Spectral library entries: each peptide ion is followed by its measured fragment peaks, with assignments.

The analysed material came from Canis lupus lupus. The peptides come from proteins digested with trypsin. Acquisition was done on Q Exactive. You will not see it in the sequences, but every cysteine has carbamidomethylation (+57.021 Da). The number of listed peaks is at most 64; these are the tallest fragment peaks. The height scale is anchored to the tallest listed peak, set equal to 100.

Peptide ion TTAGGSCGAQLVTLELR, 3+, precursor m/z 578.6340
(120.080, 7)
(129.065, 6) = int(AG)
(129.102, 5)
(130.086, 17)
(136.075, 7)
(147.112, 5)
(157.097, 5)
(161.073, 6)
(169.133, 5)
(175.107, 15) = a2
(175.118, 12) = y1
(183.112, 4) = int(VT-H2O)
(185.091, 13) = b2-H2O
(185.163, 5)
(187.143, 6) = int(TL-CO)
(189.068, 7)
(197.128, 6) = int(TL-H2O)
(201.123, 6) = int(VT)
(202.081, 13) = int(GGS)
(203.101, 12) = b2
(215.138, 8) = int(TL)
(228.133, 17)
(256.128, 7) = b3-H2O
(263.616, 4)
(288.201, 26) = y2
(301.130, 11)
(327.201, 4)
(341.732, 5)
(346.636, 6)
(382.153, 7)
(417.246, 16) = y3
(475.002, 4)
(477.290, 6) = y8-H2O++
(486.340, 10)
(530.325, 25) = y4
(585.405, 6)
(631.374, 100) = y5
(645.331, 15)
(656.247, 4)
(674.252, 10) = b8-H2O
(682.457, 18)
(689.266, 6)
(692.261, 13) = b8
(727.276, 5)
(730.443, 69) = y6
(745.289, 9) = b9-H2O
(753.385, 5)
(763.295, 7) = b9
(780.325, 5)
(786.502, 4)
(802.348, 5)
(831.406, 21)
(843.526, 49) = y7
(853.420, 8)
(854.429, 13)
(855.455, 8)
(873.349, 8) = b10-H2O
(891.357, 15) = b10
(930.474, 9)
(954.561, 6) = y8-NH3
(956.604, 6)
(967.511, 4)
(971.585, 16) = y8
(1099.633, 6) = y10
Reliability: 0.99

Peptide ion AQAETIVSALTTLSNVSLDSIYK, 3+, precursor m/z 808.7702
(183.076, 25) = b2-NH3
(185.164, 7)
(187.143, 20) = int(TI-CO)
(200.102, 77) = b2
(201.086, 6) = int(AE)
(201.122, 10) = int(LS)
(215.137, 16) = int(TI)
(271.139, 24) = b3
(284.122, 8) = int(AET-H2O)
(301.148, 7) = int(SNV)
(302.134, 7) = int(AET)
(310.175, 23) = y2
(385.170, 8)
(391.705, 8)
(396.223, 7)
(397.206, 15)
(400.181, 9) = b4
(415.220, 8) = int(AETI)
(423.259, 7) = y3
(427.225, 9)
(432.227, 6)
(492.769, 9)
(501.230, 9) = b5
(510.294, 22) = y4
(514.283, 6)
(575.808, 9)
(596.301, 17) = b6-H2O
(614.311, 17) = b6
(616.304, 7)
(625.318, 23) = y5
(642.114, 13)
(696.367, 8)
(713.378, 7) = b7
(714.392, 6)
(735.372, 6)
(736.356, 10)
(738.399, 19) = y6
(772.387, 6)
(782.401, 8) = b8-H2O
(791.432, 29)
(800.417, 11) = b8
(825.433, 100) = y7
(853.439, 21) = b9-H2O
(854.497, 10)
(857.983, 7)
(871.450, 11) = b9
(875.444, 9)
(911.515, 6)
(912.530, 7)
(924.502, 28) = y8
(925.675, 7)
(951.521, 6)
(984.536, 14) = b10
(986.531, 6)
(1038.543, 38) = y9
(1067.561, 7) = b11-H2O
(1125.575, 90) = y10
(1202.552, 7)
(1209.649, 7)
(1238.655, 28) = y11
(1322.680, 10) = y12-NH3
(1339.713, 19) = y12
(1440.767, 24) = y13
(1711.935, 8)
Reliability: 0.99